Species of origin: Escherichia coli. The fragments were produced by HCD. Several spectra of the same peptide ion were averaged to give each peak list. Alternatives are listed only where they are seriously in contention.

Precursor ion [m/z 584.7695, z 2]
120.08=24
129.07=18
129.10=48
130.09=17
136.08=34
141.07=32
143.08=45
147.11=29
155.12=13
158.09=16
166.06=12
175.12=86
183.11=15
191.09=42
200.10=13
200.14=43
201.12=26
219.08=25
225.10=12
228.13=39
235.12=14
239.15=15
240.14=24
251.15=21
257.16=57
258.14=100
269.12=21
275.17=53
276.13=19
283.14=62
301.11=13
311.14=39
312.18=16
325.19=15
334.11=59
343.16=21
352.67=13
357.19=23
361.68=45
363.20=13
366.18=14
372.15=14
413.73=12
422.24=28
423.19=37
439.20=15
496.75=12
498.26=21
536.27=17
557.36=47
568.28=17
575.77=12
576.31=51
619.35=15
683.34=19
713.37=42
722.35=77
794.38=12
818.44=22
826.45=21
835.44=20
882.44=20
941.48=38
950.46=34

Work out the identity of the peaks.
175.12 is y1, 722.35 is y5, 334.11 is b3, 361.68 is y5^2, 191.09 is a2, 950.46 is y7, 219.08 is b2, 498.26 is y3, 835.44 is y6, 158.09 is y1-NH3, 312.18 is y2, 366.18 is int. DIH, 352.67 is y5-H2O^2

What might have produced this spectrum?
SMDIHSWHR
How sure: 0.99